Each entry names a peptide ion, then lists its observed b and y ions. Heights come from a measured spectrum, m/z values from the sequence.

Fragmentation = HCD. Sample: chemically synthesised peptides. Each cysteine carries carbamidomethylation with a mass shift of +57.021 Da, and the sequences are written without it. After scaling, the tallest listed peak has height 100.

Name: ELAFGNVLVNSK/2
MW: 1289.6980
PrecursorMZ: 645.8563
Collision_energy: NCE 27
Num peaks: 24
147.113 4 y1
234.145 12 y2
243.134 52 b2
314.171 33 b3
348.188 41 y3
387.229 1 y7++
415.740 1 y8++
447.256 31 y4
461.239 4 b4
489.274 13 y9++
518.261 1 b5
524.793 8 y10++
560.340 46 y5
581.335 2 y11++
632.304 1 b6
659.409 19 y6
731.372 3 b7
773.452 20 y7
830.473 100 y8
844.456 1 b8
943.525 1 b9
977.541 57 y9
1048.579 55 y10
1161.663 1 y11

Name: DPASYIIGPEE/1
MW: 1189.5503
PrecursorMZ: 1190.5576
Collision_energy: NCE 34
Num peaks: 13
148.060 1 y1
213.087 8 b2
277.103 3 y2
284.124 41 b3
371.156 40 b4
374.156 46 y3
431.177 42 y4
534.219 57 b5
544.261 19 y5
647.304 100 b6
657.345 5 y6
760.388 17 b7
817.409 7 b8

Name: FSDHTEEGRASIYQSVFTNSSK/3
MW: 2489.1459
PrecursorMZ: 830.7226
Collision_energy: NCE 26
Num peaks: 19
147.113 40 y1
234.145 58 y2
235.108 27 b2
321.177 31 y3
487.194 45 b4
609.263 36 b11++
665.805 55 b12++
683.336 61 y6
811.366 69 b14++
822.921 55 y15++
846.326 31 b7
854.882 30 b15++
869.436 60 y8
887.442 45 y16++
904.416 25 b16++
951.963 39 y17++
1002.487 100 y18++
1129.011 30 b20++
1160.558 50 y10

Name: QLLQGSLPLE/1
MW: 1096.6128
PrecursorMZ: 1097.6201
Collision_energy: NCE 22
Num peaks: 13
242.150 2 b2
355.234 3 b3
358.197 15 y3
471.281 10 y4
483.293 9 b4
540.314 5 b5
615.335 4 y6
627.346 14 b6
740.430 100 b7
743.393 13 y7
837.483 4 b8
856.477 9 y8
950.567 14 b9

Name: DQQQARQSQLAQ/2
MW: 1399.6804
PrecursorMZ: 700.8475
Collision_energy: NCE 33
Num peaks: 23
147.076 55 y1
218.114 36 y2
244.093 71 b2
331.198 10 y3
364.178 3 b6++
372.151 25 b3
428.207 20 b7++
459.256 2 y4
471.723 38 b8++
500.210 11 b4
535.752 80 b9++
592.294 100 b10++
627.813 13 b11++
727.348 25 b6
830.448 13 y7
855.407 19 b7
901.485 14 y8
942.439 21 b8
1029.544 12 y9
1070.497 59 b9
1157.602 9 y10
1183.581 31 b10
1254.619 17 b11